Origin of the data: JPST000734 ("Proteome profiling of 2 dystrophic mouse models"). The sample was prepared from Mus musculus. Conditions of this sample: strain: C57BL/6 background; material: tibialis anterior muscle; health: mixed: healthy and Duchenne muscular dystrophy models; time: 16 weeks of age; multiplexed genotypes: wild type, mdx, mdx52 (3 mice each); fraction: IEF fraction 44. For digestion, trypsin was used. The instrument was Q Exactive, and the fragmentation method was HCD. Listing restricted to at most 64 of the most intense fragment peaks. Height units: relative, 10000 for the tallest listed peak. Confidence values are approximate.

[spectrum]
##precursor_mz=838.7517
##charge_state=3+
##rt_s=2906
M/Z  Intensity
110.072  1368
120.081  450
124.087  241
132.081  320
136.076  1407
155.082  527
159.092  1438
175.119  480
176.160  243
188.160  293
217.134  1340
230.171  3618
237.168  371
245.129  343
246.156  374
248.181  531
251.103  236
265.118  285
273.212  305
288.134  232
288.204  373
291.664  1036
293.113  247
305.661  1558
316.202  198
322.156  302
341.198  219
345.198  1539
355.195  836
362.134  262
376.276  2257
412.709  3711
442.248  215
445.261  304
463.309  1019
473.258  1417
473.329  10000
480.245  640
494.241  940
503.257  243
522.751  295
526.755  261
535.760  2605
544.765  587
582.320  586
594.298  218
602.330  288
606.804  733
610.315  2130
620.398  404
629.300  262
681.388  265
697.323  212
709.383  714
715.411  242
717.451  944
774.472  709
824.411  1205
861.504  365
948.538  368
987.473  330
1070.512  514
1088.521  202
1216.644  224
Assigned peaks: 473.33 = y2, 412.71 = b5^2, 230.17 = intact tag, 535.76 = b7-H2O^2, 376.28 = y1, 610.32 = b3, 305.66 = b3^2, 345.20 = b1, 159.09 = Imm-W, 473.26 = b2, 136.08 = Imm-Y, 110.07 = Imm-H, 217.13 = int PF-CO, 824.41 = b5, 717.45 = y4, 494.24 = b6^2, 355.20 = b4^2, 709.38 = b4, 774.47 = y5, 544.77 = b7^2, 582.32 = a3, 155.08 = int GP, 1070.51 = b7-H2O, 120.08 = Imm-F, 620.40 = y3, 237.17 = y2^2, 948.54 = y7, 861.50 = y6, 245.13 = int PF, 987.47 = b6, 445.26 = a2, 265.12 = int YT, 681.39 = a4, 293.11 = int YE, 288.13 = int TW, 1088.52 = b7
Proposed peptide: [TMT6plex]-DQHVDYTWYESSGPFPK[TMT6plex]
Certainty: confident, 99%
Runners-up: nothing close
Monoisotopic mass: 2513.2269 Da
Share of listed intensity explained: 82%
Bonds covered: 14 of 16
Source protein: CD48 antigen (Cd48, P18181)
Protein positions: 155-171